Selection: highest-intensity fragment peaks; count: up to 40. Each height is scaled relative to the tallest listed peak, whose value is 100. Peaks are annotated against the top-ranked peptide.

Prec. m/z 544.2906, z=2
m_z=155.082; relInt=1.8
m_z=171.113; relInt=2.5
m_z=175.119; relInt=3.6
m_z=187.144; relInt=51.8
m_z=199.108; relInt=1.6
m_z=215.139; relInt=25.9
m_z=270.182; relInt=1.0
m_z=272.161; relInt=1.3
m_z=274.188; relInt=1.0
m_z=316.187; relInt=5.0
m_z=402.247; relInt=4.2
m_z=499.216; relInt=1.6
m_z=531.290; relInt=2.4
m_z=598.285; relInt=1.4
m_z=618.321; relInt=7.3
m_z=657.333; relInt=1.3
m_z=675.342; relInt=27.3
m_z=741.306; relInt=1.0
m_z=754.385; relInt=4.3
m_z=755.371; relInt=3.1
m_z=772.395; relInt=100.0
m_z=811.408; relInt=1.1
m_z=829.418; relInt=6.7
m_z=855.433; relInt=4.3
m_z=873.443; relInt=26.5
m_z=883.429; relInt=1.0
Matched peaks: 155.08 internal PG | 171.11 internal TP-CO | 175.12 y1 | 187.14 a2 | 199.11 internal TP | 215.14 b2 | 274.19 y2 | 316.19 b3 | 402.25 y3 | 499.22 internal PGSEQ | 531.29 y4 | 598.29 internal PGSEQV | 618.32 y5 | 657.33 y6-H2O | 675.34 y6 | 754.39 y7-H2O | 755.37 y7-NH3 | 772.40 y7 | 855.43 y8-H2O | 873.44 y8
Putative peptide: TITPGSEQVR
How sure: firm
Molecular formula: C45H78N14O17
Precursor error: -0.3 ppm
Explained intensity: 96%
Protein match: Probable aconitate hydratase, mitochondrial (aco-2, P34455)
Position in protein: 412-421
Neutral mass: 1086.567 Da

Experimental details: The sample derives from Caenorhabditis elegans. The sample: strain: syp-4::ha(ie29); gfp::cosa-1(meIs8); genotype: HA-tagged SYP-4, GFP-tagged COSA-1; material: meiotic nuclei from germline; time: young adult (48 hours after L1); medium: peptone-enriched nematode growth medium with E. coli OP50; treatment: bait: anti-HA antibody (SYP-4::HA); extract: anti-HA immunoprecipitation, in-gel digestion. Enzyme: chymotrypsin.